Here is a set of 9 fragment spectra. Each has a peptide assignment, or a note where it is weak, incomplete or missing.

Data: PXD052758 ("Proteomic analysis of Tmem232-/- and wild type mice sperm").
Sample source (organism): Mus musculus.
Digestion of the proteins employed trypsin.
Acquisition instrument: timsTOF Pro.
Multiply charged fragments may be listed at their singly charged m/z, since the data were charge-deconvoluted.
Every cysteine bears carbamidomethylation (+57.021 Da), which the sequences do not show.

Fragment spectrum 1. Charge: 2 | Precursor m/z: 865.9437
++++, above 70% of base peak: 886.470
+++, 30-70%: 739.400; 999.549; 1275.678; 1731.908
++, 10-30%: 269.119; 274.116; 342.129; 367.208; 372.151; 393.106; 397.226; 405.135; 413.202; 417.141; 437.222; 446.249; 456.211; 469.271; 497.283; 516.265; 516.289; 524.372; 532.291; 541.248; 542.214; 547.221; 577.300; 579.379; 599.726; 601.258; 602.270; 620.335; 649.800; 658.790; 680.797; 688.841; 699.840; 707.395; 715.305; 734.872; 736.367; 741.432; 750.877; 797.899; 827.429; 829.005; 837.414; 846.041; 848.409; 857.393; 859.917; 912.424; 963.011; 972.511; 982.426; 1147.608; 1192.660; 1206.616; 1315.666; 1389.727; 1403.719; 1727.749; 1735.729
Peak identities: 739.400 -> y6, 886.470 -> y7, 999.549 -> y8, 1275.678 -> y10, 1403.719 -> y11, 620.335 -> y5-18, 750.877 -> y12-17^2, 715.305 -> b6-17, 372.151 -> NQE internal
Assignment: NVNQEFLFTQSLYK (90%)
Organism: Mus musculus

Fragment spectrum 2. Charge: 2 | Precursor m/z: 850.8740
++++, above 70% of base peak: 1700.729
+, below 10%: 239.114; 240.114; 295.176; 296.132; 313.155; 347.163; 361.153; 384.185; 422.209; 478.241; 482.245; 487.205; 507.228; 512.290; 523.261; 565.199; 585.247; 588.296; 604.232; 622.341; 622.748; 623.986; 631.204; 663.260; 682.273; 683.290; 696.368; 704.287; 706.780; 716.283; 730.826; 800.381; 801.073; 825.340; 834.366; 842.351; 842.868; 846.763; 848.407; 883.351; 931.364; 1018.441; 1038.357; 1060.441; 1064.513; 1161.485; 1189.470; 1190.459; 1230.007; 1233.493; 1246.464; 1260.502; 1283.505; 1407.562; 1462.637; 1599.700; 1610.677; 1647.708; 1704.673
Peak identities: 512.290 -> y4, 800.381 -> y6, 1018.441 -> y8, 1462.637 -> y12, 1599.700 -> y13, 239.114 -> b2, 296.132 -> b3, 523.261 -> b5, 683.290 -> b6, 1189.470 -> b10, 1260.502 -> b11, 1407.562 -> b12, 704.287 -> b12^2, 883.351 -> b8-18, 842.351 -> precursor-17^2
Assignment: THGNLCSMCQAFFK (99%)
Organism: Mus musculus

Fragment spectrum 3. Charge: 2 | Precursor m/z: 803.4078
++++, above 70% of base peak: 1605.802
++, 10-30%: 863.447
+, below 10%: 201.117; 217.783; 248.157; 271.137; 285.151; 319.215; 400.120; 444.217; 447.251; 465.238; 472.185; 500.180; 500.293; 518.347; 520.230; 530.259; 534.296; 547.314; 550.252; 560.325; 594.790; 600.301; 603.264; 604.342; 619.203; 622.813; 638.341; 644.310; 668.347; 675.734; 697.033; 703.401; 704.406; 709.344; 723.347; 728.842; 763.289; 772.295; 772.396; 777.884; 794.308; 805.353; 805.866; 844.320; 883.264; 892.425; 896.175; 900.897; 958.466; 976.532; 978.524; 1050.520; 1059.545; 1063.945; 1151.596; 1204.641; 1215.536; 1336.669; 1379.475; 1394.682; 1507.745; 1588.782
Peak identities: 248.157 -> y2, 604.342 -> y5, 703.401 -> y6, 863.447 -> y7, 976.532 -> y8, 1204.641 -> y10, 668.347 -> y11^2, 271.137 -> b3, 644.310 -> b11^2, 500.180 -> b5-17, 1605.802 -> precursor
Assignment: VNGMDILCVREATK (90%)
Organism: Mus musculus

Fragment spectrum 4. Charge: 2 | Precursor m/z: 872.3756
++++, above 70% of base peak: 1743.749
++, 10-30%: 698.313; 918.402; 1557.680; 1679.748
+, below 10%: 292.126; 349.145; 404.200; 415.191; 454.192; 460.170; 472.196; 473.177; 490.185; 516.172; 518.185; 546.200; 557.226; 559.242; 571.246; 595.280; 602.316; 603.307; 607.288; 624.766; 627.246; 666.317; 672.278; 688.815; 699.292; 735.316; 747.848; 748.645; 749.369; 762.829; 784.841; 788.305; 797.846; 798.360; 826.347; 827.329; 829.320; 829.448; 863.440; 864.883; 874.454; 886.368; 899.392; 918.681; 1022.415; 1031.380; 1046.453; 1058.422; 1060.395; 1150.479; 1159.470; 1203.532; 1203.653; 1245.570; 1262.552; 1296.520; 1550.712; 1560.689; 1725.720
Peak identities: 595.280 -> y5, 666.317 -> y6, 826.347 -> y7, 1557.680 -> y13, 1296.520 -> b11, 602.316 -> y6-64, 688.815 -> y12-18^2, 518.185 -> b5-17, 1743.749 -> precursor
Assignment: GEYQGVFHCAM(+15.99)ETAK (90%)
Organism: Mus musculus

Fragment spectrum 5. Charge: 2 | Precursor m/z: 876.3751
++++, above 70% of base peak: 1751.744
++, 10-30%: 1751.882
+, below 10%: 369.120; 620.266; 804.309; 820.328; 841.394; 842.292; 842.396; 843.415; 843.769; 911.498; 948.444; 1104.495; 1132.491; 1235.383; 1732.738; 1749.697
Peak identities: 620.266 -> y5, 948.444 -> y8, 804.309 -> b6, 1132.491 -> b9, 1104.495 -> a9, 1751.744 -> precursor
Assignment: DRCWADNTLPECSK (60%)

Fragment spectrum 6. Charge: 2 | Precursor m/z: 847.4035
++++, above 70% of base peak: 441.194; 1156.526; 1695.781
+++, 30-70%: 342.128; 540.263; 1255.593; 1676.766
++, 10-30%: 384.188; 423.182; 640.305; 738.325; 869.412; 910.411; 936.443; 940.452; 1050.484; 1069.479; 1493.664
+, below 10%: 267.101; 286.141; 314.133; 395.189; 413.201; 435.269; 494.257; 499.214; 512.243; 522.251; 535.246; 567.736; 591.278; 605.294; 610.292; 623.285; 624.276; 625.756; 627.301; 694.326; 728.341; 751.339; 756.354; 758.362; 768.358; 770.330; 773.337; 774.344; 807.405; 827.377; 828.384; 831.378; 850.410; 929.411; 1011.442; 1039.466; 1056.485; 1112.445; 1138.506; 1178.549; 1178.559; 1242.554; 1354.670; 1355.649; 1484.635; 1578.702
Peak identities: 435.269 -> y3, 807.405 -> y6, 936.443 -> y7, 1050.484 -> y8, 1178.549 -> y9, 758.362 -> b7, 627.301 -> b6-17, 869.412 -> b8-18
Assignment: AITTEQNEEQDFIR (90%)
Organism: Mus musculus

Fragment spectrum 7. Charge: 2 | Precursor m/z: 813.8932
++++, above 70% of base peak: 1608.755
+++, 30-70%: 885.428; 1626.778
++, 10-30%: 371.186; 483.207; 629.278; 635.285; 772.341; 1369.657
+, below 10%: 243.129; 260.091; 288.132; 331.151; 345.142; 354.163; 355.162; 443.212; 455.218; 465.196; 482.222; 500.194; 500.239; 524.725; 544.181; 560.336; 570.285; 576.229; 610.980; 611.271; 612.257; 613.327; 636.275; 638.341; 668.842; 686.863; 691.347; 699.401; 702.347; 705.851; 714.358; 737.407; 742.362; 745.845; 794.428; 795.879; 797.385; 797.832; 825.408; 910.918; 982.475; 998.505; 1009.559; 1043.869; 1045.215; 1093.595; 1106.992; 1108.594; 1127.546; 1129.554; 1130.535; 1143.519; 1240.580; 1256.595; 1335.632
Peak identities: 635.285 -> y5, 772.341 -> y6, 885.428 -> y7, 443.212 -> y7^2, 998.505 -> y8, 1127.546 -> y9, 1256.595 -> y10, 1369.657 -> y11, 371.186 -> b3, 500.239 -> b4, 629.278 -> b5, 742.362 -> b6, 354.163 -> b3-17, 482.222 -> b4-18, 483.207 -> b4-17, 611.271 -> b5-18, 612.257 -> b5-17, 1626.778 -> precursor
Assignment: QELEEILHEMEAR (99%)
Organism: Mus musculus

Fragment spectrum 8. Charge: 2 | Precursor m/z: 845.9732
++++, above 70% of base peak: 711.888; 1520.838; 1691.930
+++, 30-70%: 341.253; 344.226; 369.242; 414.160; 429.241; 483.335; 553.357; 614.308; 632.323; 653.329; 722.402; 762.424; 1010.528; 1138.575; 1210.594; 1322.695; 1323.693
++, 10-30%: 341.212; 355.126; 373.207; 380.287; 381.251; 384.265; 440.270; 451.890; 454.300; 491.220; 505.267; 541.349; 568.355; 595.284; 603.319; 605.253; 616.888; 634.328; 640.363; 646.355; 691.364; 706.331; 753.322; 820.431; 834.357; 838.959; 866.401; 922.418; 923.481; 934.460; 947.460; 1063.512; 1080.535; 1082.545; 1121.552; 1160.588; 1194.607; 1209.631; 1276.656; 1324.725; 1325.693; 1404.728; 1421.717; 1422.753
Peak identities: 632.323 -> y5, 923.481 -> y7, 1010.528 -> y8, 1138.575 -> y9, 1209.631 -> y10, 1322.695 -> y11, 1520.838 -> y13, 614.308 -> y5-18, 1121.552 -> y9-17, 653.329 -> y11-17^2, 1404.728 -> y12-17, 1323.693 -> y11 isotope
Assignment: GIVVLAQSYKENEIK (99%)
Organism: Mus musculus

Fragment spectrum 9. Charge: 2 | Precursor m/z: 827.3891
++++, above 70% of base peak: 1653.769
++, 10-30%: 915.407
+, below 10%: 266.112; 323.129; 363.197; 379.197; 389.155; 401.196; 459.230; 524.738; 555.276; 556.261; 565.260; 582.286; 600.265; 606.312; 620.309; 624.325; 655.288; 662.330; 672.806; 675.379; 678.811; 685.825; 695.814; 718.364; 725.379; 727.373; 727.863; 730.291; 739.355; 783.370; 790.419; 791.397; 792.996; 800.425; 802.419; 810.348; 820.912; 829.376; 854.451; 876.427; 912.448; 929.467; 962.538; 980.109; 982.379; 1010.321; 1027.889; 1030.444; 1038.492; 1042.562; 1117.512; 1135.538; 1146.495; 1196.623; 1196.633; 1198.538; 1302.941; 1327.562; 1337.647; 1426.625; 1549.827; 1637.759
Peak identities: 915.407 -> y7, 1030.444 -> y8, 685.825 -> y11^2, 624.325 -> b6, 739.355 -> b7, 876.427 -> b8, 1135.538 -> b10, 266.112 -> b3-18, 1117.512 -> b10-18, 1653.769 -> precursor
Assignment: GPENLLDHQMNTER (90%)
Organism: Mus musculus